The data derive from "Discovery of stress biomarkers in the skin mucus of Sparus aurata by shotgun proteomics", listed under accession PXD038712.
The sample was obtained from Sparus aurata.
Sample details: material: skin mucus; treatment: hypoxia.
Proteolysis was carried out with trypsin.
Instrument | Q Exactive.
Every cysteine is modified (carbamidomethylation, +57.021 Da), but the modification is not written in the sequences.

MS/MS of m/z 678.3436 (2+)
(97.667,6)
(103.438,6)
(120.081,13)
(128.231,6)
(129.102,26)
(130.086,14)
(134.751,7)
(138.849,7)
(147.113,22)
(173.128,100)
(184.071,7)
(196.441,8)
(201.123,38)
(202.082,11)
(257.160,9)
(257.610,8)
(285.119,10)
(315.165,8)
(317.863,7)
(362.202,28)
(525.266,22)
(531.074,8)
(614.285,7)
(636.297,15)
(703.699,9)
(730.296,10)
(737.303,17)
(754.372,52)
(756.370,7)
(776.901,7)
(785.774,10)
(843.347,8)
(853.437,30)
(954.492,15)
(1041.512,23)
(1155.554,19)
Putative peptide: SLNSTVTQYSQK
How sure: 99%
Chemical formula: C57H94N16O22
Mass error: -0.2 ppm
Backbone bonds with an ion: 8 of 11
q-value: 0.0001
Organism: Sparus aurata
Stretches of unproven order: S1-L2, T7-Q8, S10-Q11
Assigned peaks:
(97.667,6) "?"
(103.438,6) "?"
(120.081,13) "?"
(128.231,6) "?"
(129.102,26) "y(1)-H2O"
(130.086,14) "y(1)-NH3"
(134.751,7) "?"
(138.849,7) "?"
(147.113,22) "y(1)"
(173.128,100) "a(2)"
(184.071,7) "internal NS-H2O"
(196.441,8) "?"
(201.123,38) "b(2)"
(202.082,11) "internal NS"
(257.160,9) "y(2)-H2O"
(257.610,8) "?"
(285.119,10) "?"
(315.165,8) "b(3)"
(317.863,7) "?"
(362.202,28) "y(3)"
(525.266,22) "y(4)"
(531.074,8) "?"
(614.285,7) "?"
(636.297,15) "y(5)-NH3"
(703.699,9) "?"
(730.296,10) "?"
(737.303,17) "?"
(754.372,52) "y(6)"
(756.370,7) "?"
(776.901,7) "?"
(785.774,10) "?"
(843.347,8) "?"
(853.437,30) "y(7)"
(954.492,15) "y(8)"
(1041.512,23) "y(9)"
(1155.554,19) "y(10)"